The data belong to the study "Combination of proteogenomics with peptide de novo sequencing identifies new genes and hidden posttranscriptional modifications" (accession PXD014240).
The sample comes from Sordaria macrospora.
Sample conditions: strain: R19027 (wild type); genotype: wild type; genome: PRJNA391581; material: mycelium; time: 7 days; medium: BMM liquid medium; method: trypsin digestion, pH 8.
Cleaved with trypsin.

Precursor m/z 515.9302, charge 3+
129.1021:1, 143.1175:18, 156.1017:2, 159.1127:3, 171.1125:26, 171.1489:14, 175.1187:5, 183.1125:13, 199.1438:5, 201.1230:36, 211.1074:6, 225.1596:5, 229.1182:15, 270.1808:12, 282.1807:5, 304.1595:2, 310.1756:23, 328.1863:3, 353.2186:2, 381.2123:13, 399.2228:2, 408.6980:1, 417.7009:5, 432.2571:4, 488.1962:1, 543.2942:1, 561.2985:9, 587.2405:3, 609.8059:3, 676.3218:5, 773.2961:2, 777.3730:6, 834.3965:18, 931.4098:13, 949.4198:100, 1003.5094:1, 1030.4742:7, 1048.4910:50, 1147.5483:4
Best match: EVVAVVN(+0.98)GTDEKER
Probability correct: 99%
Close rivals: -
Chemical formula: C64H108N18O26
Error: +0.4 ppm
Bond coverage: 12 of 13
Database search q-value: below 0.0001
Source protein: Phospho-2-dehydro-3-deoxyheptonate aldolase (SMACR_08477, A0A8S8ZI64)
Residues: 55-68
Organism: Sordaria macrospora
Precursor neutral mass: 1544.769 Da
Residues whose order the peaks leave open: E1-V2
Peak labels: 143.12: internal VA-CO; 171.11: internal VA; 171.15: internal VV-CO; 175.12: y1; 199.14: internal VV; 201.12: a2; 211.11: b2-H2O; 229.12: b2; 270.18: internal VVA; 304.16: y2; 310.18: b3-H2O; 328.19: b3; 381.21: b4-H2O; 399.22: b4; 408.70: y7-H2O++; 417.70: y7++; 432.26: y3; 543.29: y4-H2O; 561.30: y4; 609.81: y11++; 676.32: y5; 777.37: y6; 834.40: y7; 931.41: y8-H2O; 949.42: y8; 1030.47: y9-H2O; 1048.49: y9; 1147.55: y10